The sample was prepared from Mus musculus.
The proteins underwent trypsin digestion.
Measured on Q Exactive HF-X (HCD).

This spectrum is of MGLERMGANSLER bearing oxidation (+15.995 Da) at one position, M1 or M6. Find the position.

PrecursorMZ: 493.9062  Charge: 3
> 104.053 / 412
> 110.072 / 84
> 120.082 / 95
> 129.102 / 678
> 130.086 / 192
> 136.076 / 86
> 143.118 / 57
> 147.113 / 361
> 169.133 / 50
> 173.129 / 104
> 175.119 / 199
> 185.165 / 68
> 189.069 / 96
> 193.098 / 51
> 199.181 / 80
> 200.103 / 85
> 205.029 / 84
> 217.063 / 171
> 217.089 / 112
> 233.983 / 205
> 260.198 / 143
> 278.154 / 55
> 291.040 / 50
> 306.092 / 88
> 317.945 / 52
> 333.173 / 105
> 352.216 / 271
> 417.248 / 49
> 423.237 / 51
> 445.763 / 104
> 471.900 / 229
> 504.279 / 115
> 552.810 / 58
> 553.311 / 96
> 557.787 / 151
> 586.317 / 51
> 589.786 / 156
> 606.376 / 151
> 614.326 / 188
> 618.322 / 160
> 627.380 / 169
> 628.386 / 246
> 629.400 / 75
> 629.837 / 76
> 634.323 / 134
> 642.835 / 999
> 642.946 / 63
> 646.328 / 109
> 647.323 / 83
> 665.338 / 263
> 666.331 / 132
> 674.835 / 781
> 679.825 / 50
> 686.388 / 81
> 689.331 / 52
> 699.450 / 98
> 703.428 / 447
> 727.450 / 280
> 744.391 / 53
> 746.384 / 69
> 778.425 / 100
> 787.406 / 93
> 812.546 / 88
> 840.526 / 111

The modification resides on M6; written in full, MGLERM(ox)GANSLER. The ion evidence from y10++ at 589.786, y11++ at 646.328 and y12++ at 674.835 matches a modified M6 and not a modification on M1.

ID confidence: confident, 99%
Peaks accounted for:
m/z 642.835: y12-CH4SO++
m/z 674.835: y12++
m/z 104.053: imm. M
m/z 175.119: y1
m/z 614.326: y11-CH4SO++
m/z 618.322: y5
m/z 589.786: y10++
m/z 557.787: y10-CH4SO++
m/z 666.331: y12-NH3++
m/z 504.279: y4
m/z 646.328: y11++
m/z 189.069: b2
m/z 746.384: y7
m/z 417.248: y3
Probably mixed in: KGHAVGDIPGVRFK/3 at m/z 494.28, with y1 147.113, y5 606.376, b7 665.338, y6 703.428, b8 778.425